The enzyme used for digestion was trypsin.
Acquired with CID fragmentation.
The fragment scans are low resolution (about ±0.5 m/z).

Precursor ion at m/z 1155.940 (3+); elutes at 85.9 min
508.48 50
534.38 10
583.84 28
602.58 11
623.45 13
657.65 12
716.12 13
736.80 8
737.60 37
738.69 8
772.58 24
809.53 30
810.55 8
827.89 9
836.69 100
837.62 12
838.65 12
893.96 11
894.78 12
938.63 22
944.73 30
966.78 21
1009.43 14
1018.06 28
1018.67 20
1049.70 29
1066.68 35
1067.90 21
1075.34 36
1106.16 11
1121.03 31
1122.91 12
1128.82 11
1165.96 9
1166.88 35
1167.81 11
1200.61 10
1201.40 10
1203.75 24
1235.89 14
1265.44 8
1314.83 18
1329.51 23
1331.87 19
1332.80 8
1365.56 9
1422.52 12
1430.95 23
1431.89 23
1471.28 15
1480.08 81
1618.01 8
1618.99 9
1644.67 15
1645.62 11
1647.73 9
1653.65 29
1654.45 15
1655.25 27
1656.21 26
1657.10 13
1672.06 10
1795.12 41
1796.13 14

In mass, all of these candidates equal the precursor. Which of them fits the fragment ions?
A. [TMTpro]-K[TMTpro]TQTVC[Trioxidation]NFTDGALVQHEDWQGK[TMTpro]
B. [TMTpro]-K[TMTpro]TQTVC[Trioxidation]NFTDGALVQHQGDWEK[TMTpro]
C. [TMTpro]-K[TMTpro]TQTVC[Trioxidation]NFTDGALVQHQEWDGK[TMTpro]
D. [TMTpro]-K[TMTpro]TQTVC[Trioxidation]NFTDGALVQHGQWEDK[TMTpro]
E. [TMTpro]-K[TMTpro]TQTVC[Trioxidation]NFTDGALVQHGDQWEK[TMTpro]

C fits best.

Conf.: 0.85
Annotation: y2 = 508.48; y3 = 623.45; y4 = 809.53; y5 = 938.63; y6 = 1066.68; y7 = 1203.75; y7++ = 602.58; y8 = 1331.87; y9 = 1430.95; y9++ = 716.12; y10++ = 772.58; y12 = 1672.06; y12++ = 836.69; y13++ = 893.96; y14++ = 944.73; y15++ = 1018.06; y16++ = 1075.34; y21++ = 1365.56; b1 = 737.60; b2 = 838.65; b3 = 966.78; b5 = 1166.88; b7 = 1431.89; b10 = 1795.12; b18++ = 1329.51; b19++ = 1422.52; b20++ = 1480.08; y6-NH3 or b4-H2O = 1049.70; y20++ or y8-NH3 = 1314.83; b1 isotope = 738.69; y4 isotope = 810.55; b5 isotope = 1167.81; y8 isotope = 1332.80; b10 isotope = 1796.13